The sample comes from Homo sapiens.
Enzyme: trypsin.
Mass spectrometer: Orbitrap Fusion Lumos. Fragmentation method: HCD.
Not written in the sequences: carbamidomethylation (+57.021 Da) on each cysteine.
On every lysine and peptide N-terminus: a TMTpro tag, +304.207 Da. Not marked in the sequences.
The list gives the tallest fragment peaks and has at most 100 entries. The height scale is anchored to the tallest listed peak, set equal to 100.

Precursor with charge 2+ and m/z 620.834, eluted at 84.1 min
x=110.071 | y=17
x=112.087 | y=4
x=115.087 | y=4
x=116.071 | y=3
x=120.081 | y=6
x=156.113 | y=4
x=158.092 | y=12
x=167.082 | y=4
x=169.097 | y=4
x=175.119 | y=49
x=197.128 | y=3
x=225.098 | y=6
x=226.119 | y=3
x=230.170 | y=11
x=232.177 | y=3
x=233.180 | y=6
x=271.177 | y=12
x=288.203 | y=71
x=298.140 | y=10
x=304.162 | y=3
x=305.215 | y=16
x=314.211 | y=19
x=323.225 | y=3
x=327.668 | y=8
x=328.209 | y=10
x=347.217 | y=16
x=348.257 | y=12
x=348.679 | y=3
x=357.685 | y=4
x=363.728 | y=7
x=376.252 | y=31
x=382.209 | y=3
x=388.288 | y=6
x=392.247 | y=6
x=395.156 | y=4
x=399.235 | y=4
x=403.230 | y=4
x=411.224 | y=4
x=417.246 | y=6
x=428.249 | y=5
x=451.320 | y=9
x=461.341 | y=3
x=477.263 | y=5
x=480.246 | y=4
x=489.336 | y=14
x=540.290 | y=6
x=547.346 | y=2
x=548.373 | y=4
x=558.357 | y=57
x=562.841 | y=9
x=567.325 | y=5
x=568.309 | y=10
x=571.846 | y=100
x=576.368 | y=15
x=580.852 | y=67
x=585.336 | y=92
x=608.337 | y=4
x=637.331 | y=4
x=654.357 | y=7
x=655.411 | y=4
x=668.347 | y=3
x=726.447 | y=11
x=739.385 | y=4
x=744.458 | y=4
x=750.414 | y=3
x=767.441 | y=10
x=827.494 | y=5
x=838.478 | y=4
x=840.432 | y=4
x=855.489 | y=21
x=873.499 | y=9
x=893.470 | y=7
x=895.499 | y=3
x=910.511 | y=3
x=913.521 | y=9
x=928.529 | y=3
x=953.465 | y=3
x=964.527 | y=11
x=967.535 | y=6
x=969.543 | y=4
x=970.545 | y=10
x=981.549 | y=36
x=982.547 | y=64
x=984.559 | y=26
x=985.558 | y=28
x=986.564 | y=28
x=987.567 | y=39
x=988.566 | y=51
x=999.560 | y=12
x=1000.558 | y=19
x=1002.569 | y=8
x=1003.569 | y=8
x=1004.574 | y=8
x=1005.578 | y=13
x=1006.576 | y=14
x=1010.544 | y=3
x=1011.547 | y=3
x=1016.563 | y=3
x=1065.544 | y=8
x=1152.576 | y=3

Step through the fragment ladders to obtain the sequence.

The uncharged mass of the precursor at m/z 620.834 (2+) is 1239.653 Da.

The y ions, taken from the C-terminus, build up from water plus a proton (19.018):
y1 175.119: +156.101 = R
y2 288.203: +113.084 = L/I
y3 417.246: +129.043 = E
y5 585.336: +168.090 = perhaps A + P (order unknown)
Delta (MH+ - last y): 655.32 = a gap of unknown composition

b series from the N-terminal end, starting value H+ (1.007):
b1 376.252: +375.245 = A with the terminal +304.21
b2 489.336: +113.084 = L/I
b? 953.465: +464.129 = a gap of unknown composition
The gap from the last b ion to the whole peptide (MH+, less water) is 269.19, which corresponds to perhaps L/I + R (order unknown)

Joining the ladders at b 489.336 and y 585.336: 167.00 = S(+79.97)

From these steps alone: ALS[Phospho](168.090 Da)ELR. Read L as L or I.

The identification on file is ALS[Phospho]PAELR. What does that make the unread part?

The gap of 168.090 is PA, calculated 168.090.
Calculated mass 1239.655 Da; observed 1239.653 Da.

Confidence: firm, 99%
What each peak is: imm R-NH3 (112.087), y1-NH3 (158.092), int. PA (169.097), y1 (175.119), y2-NH3 (271.177), y2 (288.203), int. PAE (298.140), cleaved tag (305.215), a1 (348.257), b1 (376.252), y3-H2O (399.235), int. PAEL (411.224), y3 (417.246), a2 (461.341), b2 (489.336), b3-H3PO4 (558.357), y5-H2O (567.325), y5-NH3 (568.309), p-H3PO4^2+ (571.846), y5 (585.336), y6-H3PO4 (654.357), b4-H3PO4 (655.411), b5-H3PO4 (726.447), y7-H3PO4 (767.441), b6-H3PO4 (855.489), b6 (953.465)